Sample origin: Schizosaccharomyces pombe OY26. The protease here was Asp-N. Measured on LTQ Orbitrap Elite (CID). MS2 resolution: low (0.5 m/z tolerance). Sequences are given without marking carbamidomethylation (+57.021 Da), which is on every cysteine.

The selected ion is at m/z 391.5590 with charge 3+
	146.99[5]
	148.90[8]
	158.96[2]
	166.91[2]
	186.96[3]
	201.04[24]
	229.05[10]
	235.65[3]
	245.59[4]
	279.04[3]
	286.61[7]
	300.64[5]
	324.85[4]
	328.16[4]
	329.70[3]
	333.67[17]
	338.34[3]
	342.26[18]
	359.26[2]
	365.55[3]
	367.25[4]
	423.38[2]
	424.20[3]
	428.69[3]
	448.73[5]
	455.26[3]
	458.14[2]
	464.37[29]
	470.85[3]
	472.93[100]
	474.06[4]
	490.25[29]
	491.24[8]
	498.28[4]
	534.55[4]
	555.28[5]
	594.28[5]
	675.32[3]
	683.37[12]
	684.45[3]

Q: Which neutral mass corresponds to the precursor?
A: Subtract 1.00728 from the m/z and multiply the result by 3: 1171.655 Da.

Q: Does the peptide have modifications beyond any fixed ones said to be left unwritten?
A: No, none.

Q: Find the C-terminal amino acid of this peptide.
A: The residue is lysine (K).

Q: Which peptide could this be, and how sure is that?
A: DLRIGQITEK (secure)

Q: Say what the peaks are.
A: 146.99 (y1); 201.04 (a2); 229.05 (b2); 333.67 (b6-NH3 2+ or b6-H2O 2+); 338.34 (y6 2+); 342.26 (b6 2+); 472.93 (y8 2+); 490.25 (y4); 491.24 (y4 isotope); 498.28 (b4); 555.28 (b5); 675.32 (y6); 683.37 (b6); 684.45 (b6 isotope)

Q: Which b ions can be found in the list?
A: b2, b4, b5 and b6.

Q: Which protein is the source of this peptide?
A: Probable mitochondrial-processing peptidase subunit beta (qcr1, Q9P7X1), residues 407 to 416.